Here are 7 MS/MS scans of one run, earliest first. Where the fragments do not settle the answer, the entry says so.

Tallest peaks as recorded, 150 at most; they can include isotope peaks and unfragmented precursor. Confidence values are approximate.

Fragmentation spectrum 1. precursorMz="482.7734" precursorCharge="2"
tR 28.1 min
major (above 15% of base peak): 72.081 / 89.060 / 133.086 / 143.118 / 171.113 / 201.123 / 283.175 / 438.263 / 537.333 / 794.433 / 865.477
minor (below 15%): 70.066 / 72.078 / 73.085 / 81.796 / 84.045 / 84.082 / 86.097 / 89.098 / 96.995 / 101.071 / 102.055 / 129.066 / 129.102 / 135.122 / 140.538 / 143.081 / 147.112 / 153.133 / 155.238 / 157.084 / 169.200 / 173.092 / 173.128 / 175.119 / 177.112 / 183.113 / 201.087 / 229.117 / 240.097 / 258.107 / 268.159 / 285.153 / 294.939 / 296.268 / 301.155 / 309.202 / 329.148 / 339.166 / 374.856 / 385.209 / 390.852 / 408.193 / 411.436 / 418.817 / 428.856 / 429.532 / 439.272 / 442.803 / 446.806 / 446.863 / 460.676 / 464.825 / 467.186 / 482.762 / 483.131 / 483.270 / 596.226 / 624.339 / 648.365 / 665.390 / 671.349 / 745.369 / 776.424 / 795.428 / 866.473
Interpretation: VAEQVGIDK[Label:13C(6)]
Chance of being right: 0.99
Other candidates: none close
Modified residues: a heavy SILAC label on K9; Molecular formula: C35[13C]6H71N11O15; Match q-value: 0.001; Neutral mass: 963.532 Da; Order not fixed by the main ion series: G6-I7
Interpreted peaks:
m/z 72.081: imm V
m/z 143.118: a2
m/z 171.113: b2
m/z 794.433: y7
m/z 865.477: y8
m/z 537.333: y5
m/z 438.263: y4
m/z 201.123: internal ID-CO
m/z 86.097: imm L/I
m/z 268.159: y2
m/z 866.473: y8 M+1
m/z 102.055: imm E
m/z 240.097: internal EQ-H2O
m/z 665.390: y6
m/z 776.424: y7-H2O
m/z 153.133: y1
m/z 84.045: imm E-H2O
m/z 101.071: imm Q
m/z 329.148: internal AEQ
m/z 648.365: y6-NH3
m/z 135.122: y1-H2O
m/z 258.107: internal EQ
m/z 285.153: internal QVG
m/z 201.087: internal AE
m/z 385.209: internal VGID
m/z 173.092: internal AE-CO
m/z 229.117: internal ID
m/z 73.085: imm V M+1

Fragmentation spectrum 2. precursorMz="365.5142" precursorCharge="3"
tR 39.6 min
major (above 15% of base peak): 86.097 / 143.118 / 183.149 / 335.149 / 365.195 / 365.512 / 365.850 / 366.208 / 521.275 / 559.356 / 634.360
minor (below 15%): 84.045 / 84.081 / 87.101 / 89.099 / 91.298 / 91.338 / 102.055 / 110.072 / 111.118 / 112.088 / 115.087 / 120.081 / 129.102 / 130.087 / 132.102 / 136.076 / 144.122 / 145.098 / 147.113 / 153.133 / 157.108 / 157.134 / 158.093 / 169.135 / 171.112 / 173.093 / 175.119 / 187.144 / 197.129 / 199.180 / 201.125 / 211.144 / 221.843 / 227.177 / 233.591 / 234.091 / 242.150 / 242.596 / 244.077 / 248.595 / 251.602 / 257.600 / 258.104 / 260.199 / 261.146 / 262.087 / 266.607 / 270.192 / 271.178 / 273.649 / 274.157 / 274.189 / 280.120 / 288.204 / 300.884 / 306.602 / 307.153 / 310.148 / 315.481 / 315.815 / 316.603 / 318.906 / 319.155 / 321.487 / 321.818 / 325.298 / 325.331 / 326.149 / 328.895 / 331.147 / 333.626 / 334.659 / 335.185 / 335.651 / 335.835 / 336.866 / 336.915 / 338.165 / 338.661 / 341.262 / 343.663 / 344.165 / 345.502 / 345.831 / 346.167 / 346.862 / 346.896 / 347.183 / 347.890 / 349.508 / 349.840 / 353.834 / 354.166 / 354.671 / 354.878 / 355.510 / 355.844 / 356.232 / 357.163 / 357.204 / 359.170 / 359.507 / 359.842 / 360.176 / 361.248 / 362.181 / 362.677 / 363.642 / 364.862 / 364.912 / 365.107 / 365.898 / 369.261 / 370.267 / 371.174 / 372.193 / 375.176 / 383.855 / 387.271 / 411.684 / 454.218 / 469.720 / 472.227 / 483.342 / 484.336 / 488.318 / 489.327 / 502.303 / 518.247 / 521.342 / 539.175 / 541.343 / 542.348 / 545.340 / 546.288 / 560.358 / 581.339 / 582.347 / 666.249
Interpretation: RLVPDSDVR with a calcium ion in place of two protons (+37.947 Da); the site is not settled
Chance of being right: 0.90
Other candidates: none close
Neutral mass: 1093.521 Da
Interpreted peaks:
m/z 365.512: precursor³⁺
m/z 86.097: imm L/I
m/z 365.850: precursor³⁺ M+1
m/z 175.119: y1
m/z 359.507: precursor-H2O³⁺
m/z 257.600: y4²⁺
m/z 248.595: y4-H2O²⁺
m/z 270.192: b2
m/z 359.842: precursor-H2O³⁺ M+1
m/z 274.189: y2
m/z 369.261: b3
m/z 581.339: b5
m/z 360.176: precursor-H2O³⁺ M+2
m/z 341.262: a3
m/z 363.642: y6²⁺
m/z 582.347: b5 M+1
m/z 112.088: imm R-NH3
m/z 306.602: y5-NH3²⁺
m/z 87.101: imm L/I M+1
m/z 157.108: y1-H2O
m/z 158.093: y1-NH3
m/z 258.104: y4²⁺ M+1
m/z 469.720: y8²⁺
m/z 370.267: b3 M+1

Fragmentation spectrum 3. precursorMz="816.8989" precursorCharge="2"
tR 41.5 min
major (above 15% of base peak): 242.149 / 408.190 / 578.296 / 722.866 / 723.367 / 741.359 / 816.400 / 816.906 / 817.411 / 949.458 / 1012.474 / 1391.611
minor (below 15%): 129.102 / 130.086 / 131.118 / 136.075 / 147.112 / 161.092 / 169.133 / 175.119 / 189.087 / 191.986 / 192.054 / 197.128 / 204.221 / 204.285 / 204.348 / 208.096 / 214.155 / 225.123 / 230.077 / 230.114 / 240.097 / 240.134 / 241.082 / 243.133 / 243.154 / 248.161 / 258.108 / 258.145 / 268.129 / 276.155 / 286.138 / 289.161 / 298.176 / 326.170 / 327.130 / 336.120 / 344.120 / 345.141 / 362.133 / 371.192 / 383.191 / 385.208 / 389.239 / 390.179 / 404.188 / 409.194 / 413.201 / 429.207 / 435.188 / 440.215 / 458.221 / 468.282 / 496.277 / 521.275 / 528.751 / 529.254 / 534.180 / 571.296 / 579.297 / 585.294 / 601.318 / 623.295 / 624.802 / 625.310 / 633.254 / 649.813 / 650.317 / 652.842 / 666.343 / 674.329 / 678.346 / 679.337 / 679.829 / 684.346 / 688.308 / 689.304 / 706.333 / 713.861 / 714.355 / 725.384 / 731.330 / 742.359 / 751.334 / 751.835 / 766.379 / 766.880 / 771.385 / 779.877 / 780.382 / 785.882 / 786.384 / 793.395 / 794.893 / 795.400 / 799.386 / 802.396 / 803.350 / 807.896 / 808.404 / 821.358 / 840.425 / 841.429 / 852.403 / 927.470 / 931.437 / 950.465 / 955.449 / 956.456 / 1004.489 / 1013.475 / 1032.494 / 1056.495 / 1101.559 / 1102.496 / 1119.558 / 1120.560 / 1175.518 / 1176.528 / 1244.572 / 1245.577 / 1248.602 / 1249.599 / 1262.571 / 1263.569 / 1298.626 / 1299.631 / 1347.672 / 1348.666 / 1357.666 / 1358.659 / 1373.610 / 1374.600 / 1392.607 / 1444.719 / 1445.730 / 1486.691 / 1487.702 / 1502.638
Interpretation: TSPVEGLPGTAPDLEK, carrying a sodium ion in place of a proton (+21.982 Da) at an undetermined site
Chance of being right: 0.90
Other candidates: none close
Neutral mass: 1631.783 Da
Interpreted peaks:
m/z 817.411: precursor²⁺ M+1
m/z 816.906: precursor²⁺
m/z 722.866: y14²⁺
m/z 723.367: y14²⁺ M+1
m/z 949.458: y9
m/z 147.112: y1
m/z 1119.558: y11
m/z 1244.572: b13
m/z 1248.602: y12
m/z 389.239: y3
m/z 950.465: y9 M+1
m/z 326.170: internal PVE
m/z 808.404: precursor-NH3²⁺
m/z 1486.691: b15
m/z 130.086: y1-NH3
m/z 129.102: y1-H2O
m/z 1249.599: y12 M+1
m/z 807.896: precursor-H2O²⁺
m/z 1245.577: b13 M+1
m/z 766.379: y15²⁺
m/z 1120.560: y11 M+1
m/z 276.155: y2
m/z 713.861: y14-H2O²⁺
m/z 1487.702: b15 M+1
m/z 258.145: a3
m/z 1444.719: y14
m/z 189.087: b2
m/z 161.092: a2
m/z 766.880: y15²⁺ M+1
m/z 268.129: b3-H2O
m/z 1445.730: y14 M+1
m/z 383.191: internal PVEG
m/z 1357.666: b14
m/z 1347.672: y13
m/z 623.295: y5
m/z 931.437: y9-H2O
m/z 385.208: b4
m/z 666.343: b7-H2O
m/z 1358.659: b14 M+1
m/z 286.138: b3
m/z 496.277: internal PVEGL
m/z 1348.666: y13 M+1
m/z 674.329: y13²⁺
m/z 684.346: b7
m/z 625.310: y12²⁺ M+1
m/z 852.403: y8
m/z 230.114: internal GTA
m/z 1101.559: y11-H2O
m/z 413.201: internal SPVE
m/z 624.802: y12²⁺

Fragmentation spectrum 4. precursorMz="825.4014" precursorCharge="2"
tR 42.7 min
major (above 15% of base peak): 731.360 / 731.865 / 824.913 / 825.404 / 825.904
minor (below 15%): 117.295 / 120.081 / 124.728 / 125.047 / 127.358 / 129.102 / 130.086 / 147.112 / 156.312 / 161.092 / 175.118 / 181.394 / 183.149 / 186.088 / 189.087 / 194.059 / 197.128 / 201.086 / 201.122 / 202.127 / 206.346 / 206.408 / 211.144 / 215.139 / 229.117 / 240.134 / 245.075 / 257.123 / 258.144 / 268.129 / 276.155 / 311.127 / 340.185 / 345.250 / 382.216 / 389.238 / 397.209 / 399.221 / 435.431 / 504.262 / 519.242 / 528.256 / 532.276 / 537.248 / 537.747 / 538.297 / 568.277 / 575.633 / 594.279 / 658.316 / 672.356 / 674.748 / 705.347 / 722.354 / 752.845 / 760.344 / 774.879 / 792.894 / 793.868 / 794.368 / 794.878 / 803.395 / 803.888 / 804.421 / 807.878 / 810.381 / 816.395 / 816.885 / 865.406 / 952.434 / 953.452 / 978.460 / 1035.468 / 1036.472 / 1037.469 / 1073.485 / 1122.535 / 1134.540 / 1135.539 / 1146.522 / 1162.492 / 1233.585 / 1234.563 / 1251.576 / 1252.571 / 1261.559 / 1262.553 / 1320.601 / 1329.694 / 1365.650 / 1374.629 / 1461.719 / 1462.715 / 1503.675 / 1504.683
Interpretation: no confident match
Neutral mass: 1648.788 Da

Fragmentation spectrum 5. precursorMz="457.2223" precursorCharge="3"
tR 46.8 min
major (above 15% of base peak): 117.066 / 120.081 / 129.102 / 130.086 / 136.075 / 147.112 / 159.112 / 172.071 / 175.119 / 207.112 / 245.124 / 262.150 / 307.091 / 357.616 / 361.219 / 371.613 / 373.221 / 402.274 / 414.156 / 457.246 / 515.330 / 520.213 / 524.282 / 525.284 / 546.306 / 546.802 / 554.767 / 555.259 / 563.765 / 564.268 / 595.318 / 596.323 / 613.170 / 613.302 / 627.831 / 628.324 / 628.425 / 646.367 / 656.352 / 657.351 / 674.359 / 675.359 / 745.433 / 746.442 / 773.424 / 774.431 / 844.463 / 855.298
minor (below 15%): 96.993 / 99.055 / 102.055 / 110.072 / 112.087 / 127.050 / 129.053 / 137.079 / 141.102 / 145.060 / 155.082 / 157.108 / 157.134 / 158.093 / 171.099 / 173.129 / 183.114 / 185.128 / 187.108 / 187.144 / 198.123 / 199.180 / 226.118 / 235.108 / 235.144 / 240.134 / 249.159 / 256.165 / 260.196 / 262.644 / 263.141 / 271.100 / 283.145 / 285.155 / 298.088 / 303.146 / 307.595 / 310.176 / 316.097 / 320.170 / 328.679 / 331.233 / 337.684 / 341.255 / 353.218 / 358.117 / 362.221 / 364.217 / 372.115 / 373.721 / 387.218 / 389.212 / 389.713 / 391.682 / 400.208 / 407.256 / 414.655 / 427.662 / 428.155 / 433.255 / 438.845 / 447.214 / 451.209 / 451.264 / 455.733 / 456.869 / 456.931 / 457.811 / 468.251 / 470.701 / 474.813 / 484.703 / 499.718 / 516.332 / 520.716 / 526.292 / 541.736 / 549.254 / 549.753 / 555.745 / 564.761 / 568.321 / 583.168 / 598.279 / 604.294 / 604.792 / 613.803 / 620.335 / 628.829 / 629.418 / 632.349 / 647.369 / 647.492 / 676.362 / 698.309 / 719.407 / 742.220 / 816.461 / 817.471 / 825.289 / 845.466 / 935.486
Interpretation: GSVSEDELIAAIK with a calcium ion in place of two protons (+37.947 Da); the site is not settled
Chance of being right: 0.90
Other candidates: none close
Neutral mass: 1368.645 Da
Interpreted peaks:
m/z 147.112: y1
m/z 563.765: y10²⁺
m/z 129.102: y1-H2O
m/z 130.086: y1-NH3
m/z 402.274: y4
m/z 554.767: y10-H2O²⁺
m/z 564.268: y10²⁺ M+1
m/z 613.302: y11²⁺
m/z 555.259: y10-NH3²⁺
m/z 855.298: b8
m/z 613.170: b6
m/z 117.066: a2
m/z 260.196: y2
m/z 604.294: y11-H2O²⁺
m/z 613.803: y11²⁺ M+1
m/z 742.220: b7
m/z 145.060: b2
m/z 604.792: y11-H2O²⁺ M+1
m/z 102.055: imm E
m/z 331.233: y3
m/z 127.050: b2-H2O
m/z 226.118: b3-H2O

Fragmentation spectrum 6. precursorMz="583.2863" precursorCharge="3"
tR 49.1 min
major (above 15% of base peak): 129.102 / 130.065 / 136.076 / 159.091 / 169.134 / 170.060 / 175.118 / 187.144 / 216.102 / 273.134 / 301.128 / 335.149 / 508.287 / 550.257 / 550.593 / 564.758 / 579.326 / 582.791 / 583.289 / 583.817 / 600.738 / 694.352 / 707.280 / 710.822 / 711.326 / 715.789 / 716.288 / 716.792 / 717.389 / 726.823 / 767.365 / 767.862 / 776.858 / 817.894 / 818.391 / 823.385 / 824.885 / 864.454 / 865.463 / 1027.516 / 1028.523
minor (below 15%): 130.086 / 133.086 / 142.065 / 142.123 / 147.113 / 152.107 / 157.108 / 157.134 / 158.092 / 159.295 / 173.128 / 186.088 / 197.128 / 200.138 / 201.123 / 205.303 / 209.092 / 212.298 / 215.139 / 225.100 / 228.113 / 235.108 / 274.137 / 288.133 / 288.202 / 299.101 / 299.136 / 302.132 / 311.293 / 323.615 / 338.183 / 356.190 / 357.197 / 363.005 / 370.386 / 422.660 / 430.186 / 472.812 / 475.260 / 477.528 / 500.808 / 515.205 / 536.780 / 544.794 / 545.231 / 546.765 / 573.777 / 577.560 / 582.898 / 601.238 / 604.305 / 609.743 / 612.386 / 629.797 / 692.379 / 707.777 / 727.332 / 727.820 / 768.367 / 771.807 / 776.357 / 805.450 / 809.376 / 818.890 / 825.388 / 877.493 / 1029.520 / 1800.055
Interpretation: VPVGDQPPDIEFQIR + a potassium ion in place of a proton (+37.956 Da) (site open)
Chance of being right: 0.90
Other candidates: none close
Neutral mass: 1746.837 Da
Interpreted peaks:
m/z 767.862: y13-H2O²⁺ M+1
m/z 767.365: y13-H2O²⁺
m/z 175.118: y1
m/z 550.257: y14³⁺
m/z 169.134: a2
m/z 550.593: y14³⁺ M+1
m/z 726.823: y12²⁺
m/z 824.885: y14²⁺
m/z 776.858: y13²⁺ M+1
m/z 768.367: y13-H2O²⁺ M+2
m/z 776.357: y13²⁺
m/z 197.128: b2
m/z 338.183: y5-NH3²⁺
m/z 805.450: y6
m/z 158.092: y1-NH3
m/z 692.379: y5
m/z 825.388: y14²⁺ M+1
m/z 157.108: y1-H2O
m/z 288.202: y2

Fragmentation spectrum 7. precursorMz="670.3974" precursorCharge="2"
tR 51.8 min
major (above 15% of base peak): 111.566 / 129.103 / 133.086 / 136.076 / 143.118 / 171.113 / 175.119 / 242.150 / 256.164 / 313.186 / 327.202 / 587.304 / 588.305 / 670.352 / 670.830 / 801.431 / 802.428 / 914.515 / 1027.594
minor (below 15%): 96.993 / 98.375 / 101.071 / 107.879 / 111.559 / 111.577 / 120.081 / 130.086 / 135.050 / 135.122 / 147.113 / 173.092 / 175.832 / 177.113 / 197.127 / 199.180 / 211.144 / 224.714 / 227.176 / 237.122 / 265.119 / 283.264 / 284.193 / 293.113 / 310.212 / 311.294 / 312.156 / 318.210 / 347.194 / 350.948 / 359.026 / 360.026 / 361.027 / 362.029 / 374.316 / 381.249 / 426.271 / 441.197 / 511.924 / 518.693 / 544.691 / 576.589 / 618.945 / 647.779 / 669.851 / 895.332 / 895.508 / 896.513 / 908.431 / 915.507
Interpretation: AVAALLTIPE[Methyl]AEK
Chance of being right: 0.80
Other candidates: AVAALLTIPEAE[Methyl]K (0.10)
Neutral mass: 1338.780 Da
Interpreted peaks, taking the likeliest candidate:
m/z 587.304: y5
m/z 242.150: b3
m/z 914.515: y8
m/z 143.118: a2
m/z 313.186: b4
m/z 171.113: b2
m/z 801.431: y7
m/z 588.305: y5 M+1
m/z 129.103: y1-H2O
m/z 802.428: y7 M+1
m/z 256.164: internal AAL
m/z 1027.594: y9
m/z 211.144: internal IP
m/z 147.113: y1
m/z 441.197: internal PE[Methyl]AE
m/z 426.271: b5
m/z 227.176: internal LL
m/z 347.194: y3
m/z 199.180: internal LL-CO
m/z 130.086: y1-NH3
m/z 312.156: internal PE[Methyl]A

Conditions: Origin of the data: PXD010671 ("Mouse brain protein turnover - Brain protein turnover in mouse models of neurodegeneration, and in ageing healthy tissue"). The sample analysed here came from Mus musculus. Experimental condition: medium: heavy lysine (13C6-lysine) diet. The proteins underwent trypsin digestion. MS instrument: Q Exactive | fragmentation: HCD.